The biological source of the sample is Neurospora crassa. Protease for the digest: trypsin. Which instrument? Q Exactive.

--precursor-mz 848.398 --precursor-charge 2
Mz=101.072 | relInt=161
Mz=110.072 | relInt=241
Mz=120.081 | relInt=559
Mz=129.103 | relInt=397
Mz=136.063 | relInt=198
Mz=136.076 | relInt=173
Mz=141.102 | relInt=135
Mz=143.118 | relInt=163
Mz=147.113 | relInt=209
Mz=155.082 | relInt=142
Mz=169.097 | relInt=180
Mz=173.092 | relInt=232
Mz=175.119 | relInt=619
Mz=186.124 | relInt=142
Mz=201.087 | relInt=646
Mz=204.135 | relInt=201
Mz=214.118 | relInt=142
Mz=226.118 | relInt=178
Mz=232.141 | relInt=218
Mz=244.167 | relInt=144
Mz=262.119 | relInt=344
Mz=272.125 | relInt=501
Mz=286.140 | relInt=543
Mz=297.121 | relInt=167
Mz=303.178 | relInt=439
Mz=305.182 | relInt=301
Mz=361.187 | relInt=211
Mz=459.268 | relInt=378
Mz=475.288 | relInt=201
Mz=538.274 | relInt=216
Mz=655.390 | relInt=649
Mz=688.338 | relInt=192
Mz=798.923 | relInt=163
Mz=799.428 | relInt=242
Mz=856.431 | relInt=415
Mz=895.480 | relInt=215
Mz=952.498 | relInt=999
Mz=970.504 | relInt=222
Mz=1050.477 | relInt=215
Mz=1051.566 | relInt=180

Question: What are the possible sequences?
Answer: ADVFNVGGGGS(ph)PVGVAGR [99%]

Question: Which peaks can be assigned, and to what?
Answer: y1 = 175.12, y2 = 232.14, y3 = 303.18, y5 = 459.27, y7 = 655.39, y12 = 1050.48, b3 = 286.14, y11-H3PO4 = 895.48, y12-H3PO4 = 952.50, y13-H3PO4 = 1051.57, int NV-CO = 186.12, int NV = 214.12, int FN = 262.12, int VFN = 361.19, immonium F = 120.08

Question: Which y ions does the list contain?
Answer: y1, y2, y3, y5, y7 and y12.